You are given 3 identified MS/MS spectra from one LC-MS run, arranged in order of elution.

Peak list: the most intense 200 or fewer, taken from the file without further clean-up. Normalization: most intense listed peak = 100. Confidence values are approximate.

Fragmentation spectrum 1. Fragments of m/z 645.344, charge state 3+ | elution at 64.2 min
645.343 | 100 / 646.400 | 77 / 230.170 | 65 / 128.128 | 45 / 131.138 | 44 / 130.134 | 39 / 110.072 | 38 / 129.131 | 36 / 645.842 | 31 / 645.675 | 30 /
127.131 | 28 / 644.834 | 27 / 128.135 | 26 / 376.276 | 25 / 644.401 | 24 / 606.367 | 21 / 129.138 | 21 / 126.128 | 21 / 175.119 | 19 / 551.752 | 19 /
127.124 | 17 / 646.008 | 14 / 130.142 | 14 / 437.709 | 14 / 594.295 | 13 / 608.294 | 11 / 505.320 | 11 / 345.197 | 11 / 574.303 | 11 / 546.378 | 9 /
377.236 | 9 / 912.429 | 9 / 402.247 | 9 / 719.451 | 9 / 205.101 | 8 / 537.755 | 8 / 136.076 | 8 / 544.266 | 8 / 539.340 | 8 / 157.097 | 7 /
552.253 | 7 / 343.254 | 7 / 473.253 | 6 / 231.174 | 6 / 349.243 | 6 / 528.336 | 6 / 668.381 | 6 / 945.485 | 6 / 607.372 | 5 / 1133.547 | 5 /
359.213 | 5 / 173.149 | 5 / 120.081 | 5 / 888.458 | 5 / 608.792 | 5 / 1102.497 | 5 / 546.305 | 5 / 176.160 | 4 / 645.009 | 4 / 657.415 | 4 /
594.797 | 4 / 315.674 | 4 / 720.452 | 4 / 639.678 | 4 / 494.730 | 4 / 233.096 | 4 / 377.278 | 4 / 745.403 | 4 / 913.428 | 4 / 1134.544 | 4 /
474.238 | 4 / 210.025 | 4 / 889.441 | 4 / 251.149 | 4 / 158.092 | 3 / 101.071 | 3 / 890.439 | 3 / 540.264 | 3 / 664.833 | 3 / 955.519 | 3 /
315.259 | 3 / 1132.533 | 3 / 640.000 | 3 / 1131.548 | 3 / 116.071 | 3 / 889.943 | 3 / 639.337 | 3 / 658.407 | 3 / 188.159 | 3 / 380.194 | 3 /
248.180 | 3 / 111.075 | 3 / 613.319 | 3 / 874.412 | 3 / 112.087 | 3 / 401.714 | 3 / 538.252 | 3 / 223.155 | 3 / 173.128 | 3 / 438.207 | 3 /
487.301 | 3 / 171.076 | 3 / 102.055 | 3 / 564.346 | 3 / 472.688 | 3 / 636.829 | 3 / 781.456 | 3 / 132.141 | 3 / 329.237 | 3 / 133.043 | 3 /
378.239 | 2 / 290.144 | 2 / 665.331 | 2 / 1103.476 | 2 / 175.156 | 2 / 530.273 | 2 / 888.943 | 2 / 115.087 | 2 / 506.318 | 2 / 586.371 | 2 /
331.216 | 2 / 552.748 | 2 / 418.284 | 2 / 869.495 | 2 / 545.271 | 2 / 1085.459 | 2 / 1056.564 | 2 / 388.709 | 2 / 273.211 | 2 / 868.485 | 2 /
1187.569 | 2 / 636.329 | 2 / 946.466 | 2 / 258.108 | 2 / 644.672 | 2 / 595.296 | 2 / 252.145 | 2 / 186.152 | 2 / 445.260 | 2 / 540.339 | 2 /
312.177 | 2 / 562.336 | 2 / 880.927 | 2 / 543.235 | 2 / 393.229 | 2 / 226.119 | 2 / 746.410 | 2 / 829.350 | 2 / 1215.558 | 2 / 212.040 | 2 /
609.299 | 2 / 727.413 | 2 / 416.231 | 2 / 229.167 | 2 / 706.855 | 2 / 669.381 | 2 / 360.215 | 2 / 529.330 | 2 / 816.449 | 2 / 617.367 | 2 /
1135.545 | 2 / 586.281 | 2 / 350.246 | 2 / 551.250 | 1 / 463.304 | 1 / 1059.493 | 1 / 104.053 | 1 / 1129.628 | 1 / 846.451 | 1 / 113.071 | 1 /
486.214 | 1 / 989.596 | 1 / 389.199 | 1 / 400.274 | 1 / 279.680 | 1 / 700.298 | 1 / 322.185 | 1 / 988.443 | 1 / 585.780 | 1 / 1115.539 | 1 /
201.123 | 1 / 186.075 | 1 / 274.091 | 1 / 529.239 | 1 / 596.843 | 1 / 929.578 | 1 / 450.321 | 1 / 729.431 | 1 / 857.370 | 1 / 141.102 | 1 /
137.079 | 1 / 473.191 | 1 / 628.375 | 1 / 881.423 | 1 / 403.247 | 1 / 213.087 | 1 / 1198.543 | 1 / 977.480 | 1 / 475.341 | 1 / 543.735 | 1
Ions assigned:
376.276  y1
505.320  y2
606.367  y3
719.451  y4
359.213  b1
315.674  b3^2
380.194  b4^2
874.412  b5
437.709  b5^2
494.730  b6^2
1102.497  b7
551.752  b7^2
608.294  b8^2
664.833  b9^2
613.319  b3-NH3
486.214  b6-NH3^2
543.235  b7-NH3^2
331.216  a1
639.337  precursor-H2O^3
645.343  precursor^3
102.055  E immonium
112.087  R-NH3 immonium
230.170  intact tag
126.128  reporter ion
127.124  reporter ion
127.131  reporter ion
128.128  reporter ion
128.135  reporter ion
129.131  reporter ion
129.138  reporter ion
130.134  reporter ion
130.142  reporter ion
131.138  reporter ion
132.141  reporter ion+i
231.174  intact tag+i
360.215  b1+i
377.278  y1+i
438.207  b5^2+i
543.735  b7-NH3^2+i
552.253  b7^2+i
607.372  y3+i
608.792  b8^2+i
645.675  precursor^3+i
646.008  precursor^3+2i
665.331  b9^2+i
720.452  y4+i
Peptide matches: {"[TMT6plex]-ERDEDNNLLTEK[TMT6plex]": "98%"}
Monoisotopic mass: 1933.0158 Da
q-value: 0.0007
Residues whose order the peaks leave open: R2-D3

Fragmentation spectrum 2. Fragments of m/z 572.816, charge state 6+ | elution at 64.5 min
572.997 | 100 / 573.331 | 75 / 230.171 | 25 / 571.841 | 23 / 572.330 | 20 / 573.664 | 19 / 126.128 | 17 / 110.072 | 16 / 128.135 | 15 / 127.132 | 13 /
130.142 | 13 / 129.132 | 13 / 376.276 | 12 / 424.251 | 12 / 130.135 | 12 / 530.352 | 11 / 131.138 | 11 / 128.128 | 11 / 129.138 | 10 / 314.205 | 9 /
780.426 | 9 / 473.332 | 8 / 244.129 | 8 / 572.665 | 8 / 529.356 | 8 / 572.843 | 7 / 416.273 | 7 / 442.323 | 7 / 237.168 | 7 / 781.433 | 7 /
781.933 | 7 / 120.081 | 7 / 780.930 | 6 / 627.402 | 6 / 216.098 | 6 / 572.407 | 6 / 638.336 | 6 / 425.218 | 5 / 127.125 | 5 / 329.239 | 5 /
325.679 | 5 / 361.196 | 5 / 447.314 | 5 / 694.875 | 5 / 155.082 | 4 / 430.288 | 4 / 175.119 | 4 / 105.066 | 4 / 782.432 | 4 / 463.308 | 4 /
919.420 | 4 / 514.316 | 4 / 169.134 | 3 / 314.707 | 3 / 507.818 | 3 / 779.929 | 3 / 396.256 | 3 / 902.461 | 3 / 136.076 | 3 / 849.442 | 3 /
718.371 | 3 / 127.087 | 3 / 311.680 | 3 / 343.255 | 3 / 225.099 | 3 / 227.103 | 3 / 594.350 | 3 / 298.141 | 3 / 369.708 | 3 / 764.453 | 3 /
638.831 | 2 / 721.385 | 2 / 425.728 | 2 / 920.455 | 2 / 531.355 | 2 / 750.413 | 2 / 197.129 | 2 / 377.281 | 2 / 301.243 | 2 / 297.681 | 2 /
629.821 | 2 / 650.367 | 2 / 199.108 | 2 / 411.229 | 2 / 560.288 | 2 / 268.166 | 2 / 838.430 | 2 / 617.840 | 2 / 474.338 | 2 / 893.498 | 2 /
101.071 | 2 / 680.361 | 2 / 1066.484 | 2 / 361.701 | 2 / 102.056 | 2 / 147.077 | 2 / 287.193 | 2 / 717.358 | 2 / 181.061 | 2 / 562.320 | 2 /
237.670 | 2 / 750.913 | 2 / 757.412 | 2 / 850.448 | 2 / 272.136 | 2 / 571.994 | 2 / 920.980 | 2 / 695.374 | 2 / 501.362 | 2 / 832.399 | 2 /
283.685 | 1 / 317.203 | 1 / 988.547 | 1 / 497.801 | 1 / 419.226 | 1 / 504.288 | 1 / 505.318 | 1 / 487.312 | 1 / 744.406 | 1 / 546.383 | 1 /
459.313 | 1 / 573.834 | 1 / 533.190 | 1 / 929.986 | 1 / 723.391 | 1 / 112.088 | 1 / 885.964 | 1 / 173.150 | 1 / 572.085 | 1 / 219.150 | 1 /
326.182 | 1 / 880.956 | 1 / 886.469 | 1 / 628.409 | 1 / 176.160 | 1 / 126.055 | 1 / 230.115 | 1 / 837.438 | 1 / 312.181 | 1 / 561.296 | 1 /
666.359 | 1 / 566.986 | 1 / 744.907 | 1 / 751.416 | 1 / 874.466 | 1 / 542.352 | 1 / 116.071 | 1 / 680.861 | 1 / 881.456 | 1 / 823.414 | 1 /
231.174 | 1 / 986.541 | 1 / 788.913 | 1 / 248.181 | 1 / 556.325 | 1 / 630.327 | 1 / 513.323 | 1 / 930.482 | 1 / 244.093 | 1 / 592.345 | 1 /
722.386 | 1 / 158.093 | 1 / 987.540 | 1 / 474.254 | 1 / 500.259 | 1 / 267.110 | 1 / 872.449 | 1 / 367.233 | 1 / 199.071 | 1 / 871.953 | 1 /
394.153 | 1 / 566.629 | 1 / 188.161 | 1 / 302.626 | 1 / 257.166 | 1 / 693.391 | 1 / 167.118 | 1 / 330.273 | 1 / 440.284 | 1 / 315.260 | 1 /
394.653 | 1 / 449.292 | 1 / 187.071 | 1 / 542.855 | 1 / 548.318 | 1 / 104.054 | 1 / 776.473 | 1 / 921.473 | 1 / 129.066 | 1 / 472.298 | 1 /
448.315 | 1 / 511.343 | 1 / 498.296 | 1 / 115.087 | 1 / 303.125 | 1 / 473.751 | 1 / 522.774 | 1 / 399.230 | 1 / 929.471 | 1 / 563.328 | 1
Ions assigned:
376.276  y1
473.332  y2
237.168  y2^2
530.352  y3
627.402  y4
314.205  y4^2
287.193  b1
424.251  b2
325.679  b4^2
721.385  b5
361.196  b5^2
849.442  b6
473.751  b7^2
513.323  y3-NH3
257.166  y3-NH3^2
929.471  b7-NH3
838.430  b14-H2O^2
396.256  a2
693.391  a5
244.093  AGD internal
268.166  PVA internal
298.141  PEA internal
101.071  Q immonium
102.056  E immonium
110.072  H immonium
230.171  intact tag
126.128  reporter ion
127.125  reporter ion
127.132  reporter ion
128.128  reporter ion
128.135  reporter ion
129.132  reporter ion
129.138  reporter ion
130.135  reporter ion
130.142  reporter ion
131.138  reporter ion
231.174  intact tag+i
237.670  y2^2+i
314.707  y4^2+i
326.182  b4^2+i
361.701  b5^2+i
377.281  y1+i
474.338  y2+i
531.355  y3+i
628.409  y4+i
722.386  b5+i
850.448  b6+i
Peptide matches: {"[TMT6plex]-GHPEAQPPPLSSEHK[TMT6plex]EPVAGDSVPGPK[TMT6plex]": "90%"}
Monoisotopic mass: 3430.8454 Da
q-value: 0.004
Residues whose order the peaks leave open: P3-E4, P8-V23

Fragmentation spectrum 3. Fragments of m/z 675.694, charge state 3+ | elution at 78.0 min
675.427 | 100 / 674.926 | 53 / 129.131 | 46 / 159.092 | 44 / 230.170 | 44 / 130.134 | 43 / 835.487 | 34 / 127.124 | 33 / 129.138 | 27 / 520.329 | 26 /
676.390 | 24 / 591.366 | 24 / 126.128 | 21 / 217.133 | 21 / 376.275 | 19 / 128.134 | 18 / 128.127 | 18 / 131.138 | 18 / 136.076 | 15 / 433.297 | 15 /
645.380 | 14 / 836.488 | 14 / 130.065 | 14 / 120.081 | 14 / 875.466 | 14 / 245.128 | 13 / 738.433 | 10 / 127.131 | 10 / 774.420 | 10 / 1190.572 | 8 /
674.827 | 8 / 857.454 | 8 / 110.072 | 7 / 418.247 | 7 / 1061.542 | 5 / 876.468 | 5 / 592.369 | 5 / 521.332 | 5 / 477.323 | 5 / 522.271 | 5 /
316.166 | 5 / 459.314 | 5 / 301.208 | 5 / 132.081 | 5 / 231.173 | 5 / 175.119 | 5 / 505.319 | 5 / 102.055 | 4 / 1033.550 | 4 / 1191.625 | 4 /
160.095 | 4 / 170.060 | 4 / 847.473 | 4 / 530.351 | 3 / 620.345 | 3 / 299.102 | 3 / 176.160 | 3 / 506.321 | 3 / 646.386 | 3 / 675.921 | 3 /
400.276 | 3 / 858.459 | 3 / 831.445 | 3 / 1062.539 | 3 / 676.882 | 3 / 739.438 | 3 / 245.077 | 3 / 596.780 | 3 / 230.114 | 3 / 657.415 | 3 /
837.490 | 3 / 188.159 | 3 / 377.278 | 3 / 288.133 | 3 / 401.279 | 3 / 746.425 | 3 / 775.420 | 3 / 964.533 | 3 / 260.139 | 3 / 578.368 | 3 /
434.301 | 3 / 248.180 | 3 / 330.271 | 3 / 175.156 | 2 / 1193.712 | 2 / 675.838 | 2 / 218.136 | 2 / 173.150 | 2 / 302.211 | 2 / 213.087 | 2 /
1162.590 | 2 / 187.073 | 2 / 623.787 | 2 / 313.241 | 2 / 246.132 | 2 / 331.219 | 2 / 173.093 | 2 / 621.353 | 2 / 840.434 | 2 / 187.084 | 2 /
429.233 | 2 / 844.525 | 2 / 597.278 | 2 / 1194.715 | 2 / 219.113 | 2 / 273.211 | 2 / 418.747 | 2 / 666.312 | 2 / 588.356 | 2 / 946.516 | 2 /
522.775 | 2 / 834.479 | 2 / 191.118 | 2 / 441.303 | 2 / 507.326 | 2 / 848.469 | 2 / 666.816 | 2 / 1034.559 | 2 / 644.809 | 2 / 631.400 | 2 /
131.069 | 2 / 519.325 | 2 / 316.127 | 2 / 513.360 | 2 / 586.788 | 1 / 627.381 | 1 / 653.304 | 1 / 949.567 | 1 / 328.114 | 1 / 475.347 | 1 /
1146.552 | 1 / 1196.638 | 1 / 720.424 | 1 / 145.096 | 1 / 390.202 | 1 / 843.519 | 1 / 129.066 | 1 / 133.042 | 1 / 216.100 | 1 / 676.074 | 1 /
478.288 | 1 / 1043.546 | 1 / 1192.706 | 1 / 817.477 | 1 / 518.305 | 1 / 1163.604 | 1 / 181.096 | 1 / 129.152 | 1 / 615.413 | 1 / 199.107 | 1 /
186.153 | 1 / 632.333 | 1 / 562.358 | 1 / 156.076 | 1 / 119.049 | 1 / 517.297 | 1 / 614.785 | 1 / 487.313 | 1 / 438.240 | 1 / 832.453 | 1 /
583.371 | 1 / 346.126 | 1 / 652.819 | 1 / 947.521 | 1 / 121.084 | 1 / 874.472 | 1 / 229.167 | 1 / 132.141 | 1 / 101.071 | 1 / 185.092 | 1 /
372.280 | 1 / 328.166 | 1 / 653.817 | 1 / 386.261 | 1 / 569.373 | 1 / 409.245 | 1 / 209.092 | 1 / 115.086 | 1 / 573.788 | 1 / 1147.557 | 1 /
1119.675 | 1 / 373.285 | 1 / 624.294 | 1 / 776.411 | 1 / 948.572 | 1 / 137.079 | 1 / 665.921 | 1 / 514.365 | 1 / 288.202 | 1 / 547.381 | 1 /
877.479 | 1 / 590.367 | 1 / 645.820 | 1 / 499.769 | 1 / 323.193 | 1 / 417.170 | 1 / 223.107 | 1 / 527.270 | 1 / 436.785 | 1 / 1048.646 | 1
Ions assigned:
376.275  y1
433.297  y2
520.329  y3
591.366  y4
738.433  y5
835.487  y6
418.247  y6^2
964.533  y7
459.314  b2
530.351  b3
645.380  b4
323.193  b4^2
774.420  b5
875.466  b6
438.240  b6^2
1061.542  b7
720.424  y5-H2O
817.477  y6-H2O
409.245  y6-H2O^2
946.516  y7-H2O
441.303  b2-H2O
857.454  b6-H2O
429.233  b6-H2O^2
522.271  b7-H2O^2
586.788  b8-H2O^2
330.271  a1
746.425  a5
847.473  a6
1033.550  a7
145.096  TA-CO internal
173.093  TA internal
187.073  AD internal
191.118  FA-CO internal
216.100  ASG internal
217.133  PF-CO internal
219.113  FA internal
245.077  DE internal
245.128  PF internal
260.139  TW-CO internal
288.133  TW internal
316.127  WE internal
316.166  PFA internal
328.114  DET-H2O internal
346.126  DET internal
102.055  E immonium
120.081  F immonium
159.092  W immonium
230.170  intact tag
126.128  reporter ion
127.124  reporter ion
127.131  reporter ion
128.127  reporter ion
128.134  reporter ion
129.131  reporter ion
129.138  reporter ion
130.134  reporter ion
131.138  reporter ion
121.084  F immonium+i
132.141  reporter ion+i
160.095  W immonium+i
218.136  PF-CO internal+i
231.173  intact tag+i
246.132  PF internal+i
377.278  y1+i
418.747  y6^2+i
434.301  y2+i
521.332  y3+i
522.775  b7-H2O^2+i
592.369  y4+i
646.386  b4+i
739.438  y5+i
775.420  b5+i
836.488  y6+i
837.490  y6+2i
848.469  a6+i
858.459  b6-H2O+i
876.468  b6+i
877.479  b6+2i
947.521  y7-H2O+i
1034.559  a7+i
1062.539  b7+i
Peptide matches: {"K[TMT6plex]TADETWEPFASGK[TMT6plex]": "98%"}
Monoisotopic mass: 2024.0621 Da
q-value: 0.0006
Residues whose order the peaks leave open: K1-T2

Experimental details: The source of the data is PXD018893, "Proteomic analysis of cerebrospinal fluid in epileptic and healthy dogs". The origin of the sample is Canis lupus familiaris. Cerebrospinal fluid proteomes of healthy dogs, dogs with idiopathic epilepsy with or without antiepileptic medication, and dogs with seizures due to structural brain abnormalities were compared. Individual samples were TMT-labelled and multiplexed with a pooled internal standard. The sample: material: cerebrospinal fluid. Digestion: trypsin. Source instrument: Q Exactive Plus.